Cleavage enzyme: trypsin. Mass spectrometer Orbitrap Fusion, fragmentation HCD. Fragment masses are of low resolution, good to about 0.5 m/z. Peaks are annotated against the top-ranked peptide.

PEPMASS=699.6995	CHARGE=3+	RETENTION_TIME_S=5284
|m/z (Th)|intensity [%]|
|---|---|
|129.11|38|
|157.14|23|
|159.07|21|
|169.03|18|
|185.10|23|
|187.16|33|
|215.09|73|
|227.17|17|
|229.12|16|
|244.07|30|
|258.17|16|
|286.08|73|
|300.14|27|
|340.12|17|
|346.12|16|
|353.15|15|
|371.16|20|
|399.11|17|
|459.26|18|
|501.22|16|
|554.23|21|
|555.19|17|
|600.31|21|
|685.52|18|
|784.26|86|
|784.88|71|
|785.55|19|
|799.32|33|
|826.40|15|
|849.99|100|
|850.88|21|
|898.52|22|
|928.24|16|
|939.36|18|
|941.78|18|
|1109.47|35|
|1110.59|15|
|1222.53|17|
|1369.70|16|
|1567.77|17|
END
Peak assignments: 1109.47 y8 | 1222.53 y9 +I | 1369.70 y10 +F | 685.52 y10 2+ | 1567.77 y12 +PT | 784.26 y12 2+ | 849.99 y13 2+ +M | 941.78 y15 2+ +AI | 215.09 b2 +VD | 286.08 b3 +A | 399.11 b4 +I | 129.11 y1-H2O | 187.16 a2 | 258.17 a3 or y2-NH3 | 159.07 immonium W | 1110.59 y8 isotope
Plausible peptides:
* VDAIMPTFIETVRYWQK (confidence 90%)
Mods: none
Formula: C98H149N23O26S
Precursor error: +0.1 ppm
Share of listed intensity explained: 53%
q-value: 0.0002
Measured neutral mass: 2096.077 Da
Residues whose order the peaks leave open: V1-D2, P6-T7, E10-K17